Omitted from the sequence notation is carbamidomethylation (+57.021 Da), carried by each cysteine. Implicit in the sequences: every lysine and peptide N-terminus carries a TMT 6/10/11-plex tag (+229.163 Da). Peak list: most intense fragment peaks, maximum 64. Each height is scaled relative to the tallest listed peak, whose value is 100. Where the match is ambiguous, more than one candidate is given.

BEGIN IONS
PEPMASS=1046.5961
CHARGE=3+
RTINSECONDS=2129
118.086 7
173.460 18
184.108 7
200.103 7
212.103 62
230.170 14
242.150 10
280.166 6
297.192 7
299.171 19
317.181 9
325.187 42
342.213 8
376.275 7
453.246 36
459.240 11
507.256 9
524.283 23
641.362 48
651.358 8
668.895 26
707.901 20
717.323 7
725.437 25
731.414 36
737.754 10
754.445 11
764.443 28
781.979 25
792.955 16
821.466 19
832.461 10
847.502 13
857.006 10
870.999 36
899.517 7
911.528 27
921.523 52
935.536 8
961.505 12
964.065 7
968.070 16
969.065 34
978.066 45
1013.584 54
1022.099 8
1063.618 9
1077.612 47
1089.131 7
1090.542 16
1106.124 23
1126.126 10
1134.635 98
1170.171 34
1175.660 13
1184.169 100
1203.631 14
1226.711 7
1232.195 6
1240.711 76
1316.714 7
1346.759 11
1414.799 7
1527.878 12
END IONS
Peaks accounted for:
- 376.28: y1 +K
- 731.41: y4 +PEE
- 832.46: y5 +T
- 961.51: y6 +E
- 1090.54: y7 +E
- 1203.63: y8 +L
- 1316.71: y9 +L
- 668.90: b7^2
- 725.44: b8^2 +L
- 781.98: b9^2 +I
- 847.50: b10^2 +M
- 911.53: b11^2 +Q
- 968.07: b12^2 +L
- 1089.13: b14^2 +LE
- 230.17: whole tag
Top candidate: ICKPLHELIMQLLEETPEEK (near certain, 99%)
Monoisotopic mass: 3136.7485 Da
Precursor error: +5.7 ppm
Intensity explained: 18%
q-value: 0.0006

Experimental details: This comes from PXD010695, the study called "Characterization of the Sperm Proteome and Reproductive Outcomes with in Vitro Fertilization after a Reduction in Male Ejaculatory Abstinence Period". The sample was obtained from Homo sapiens. The sample: material: sperm from semen; clinical group: normal. The protein sample was treated with trypsin for digestion. Instrument: Orbitrap Fusion (fragmentation by HCD).